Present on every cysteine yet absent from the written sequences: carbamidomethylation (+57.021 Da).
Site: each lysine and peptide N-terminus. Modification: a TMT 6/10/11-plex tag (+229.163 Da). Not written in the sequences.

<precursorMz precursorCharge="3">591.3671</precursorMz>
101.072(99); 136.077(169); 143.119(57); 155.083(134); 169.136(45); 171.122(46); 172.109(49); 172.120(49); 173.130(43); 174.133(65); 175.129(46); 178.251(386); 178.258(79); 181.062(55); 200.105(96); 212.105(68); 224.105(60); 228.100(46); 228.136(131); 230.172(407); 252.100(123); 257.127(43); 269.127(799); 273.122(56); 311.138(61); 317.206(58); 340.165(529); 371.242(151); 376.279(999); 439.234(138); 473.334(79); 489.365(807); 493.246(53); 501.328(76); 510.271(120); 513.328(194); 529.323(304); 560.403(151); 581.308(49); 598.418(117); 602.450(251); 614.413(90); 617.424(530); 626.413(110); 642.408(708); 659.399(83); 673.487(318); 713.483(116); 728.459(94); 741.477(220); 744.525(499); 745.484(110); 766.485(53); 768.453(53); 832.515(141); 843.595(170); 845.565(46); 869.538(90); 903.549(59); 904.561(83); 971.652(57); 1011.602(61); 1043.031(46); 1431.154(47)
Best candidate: SP(+15.99)VIVQASQGAIK
Certainty: 0.70
Fragment matches:
| m/z | ion |
|---|---|
| 101.072 | immonium Q |
| 230.172 | intact tag |
| 257.127 | internal-QGA |
| 273.122 | internal-SQG |
| 317.206 | b_1 |
| 376.279 | y_1 |
| 489.365 | y_2 |
| 501.328 | a_3 |
| 529.323 | b_3 |
| 560.403 | y_3 |
| 614.413 | a_4 |
| 617.424 | y_4 |
| 642.408 | b_4 |
| 713.483 | a_5 |
| 728.459 | y_5-NH3 |
| 741.477 | b_5 |
| 745.484 | y_5 |
| 832.515 | y_6 |
| 869.538 | b_6 |
| 903.549 | y_7 |

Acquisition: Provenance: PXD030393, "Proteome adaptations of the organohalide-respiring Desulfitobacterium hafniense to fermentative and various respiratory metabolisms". Sample organism: Desulfitobacterium hafniense DCB-2. Sample conditions: strain: DCB-2; material: cells; extract: OFF-Gel peptide fraction; fraction: 08. Peptides were generated by digestion with trypsin. Measured on Orbitrap Fusion Lumos (HCD).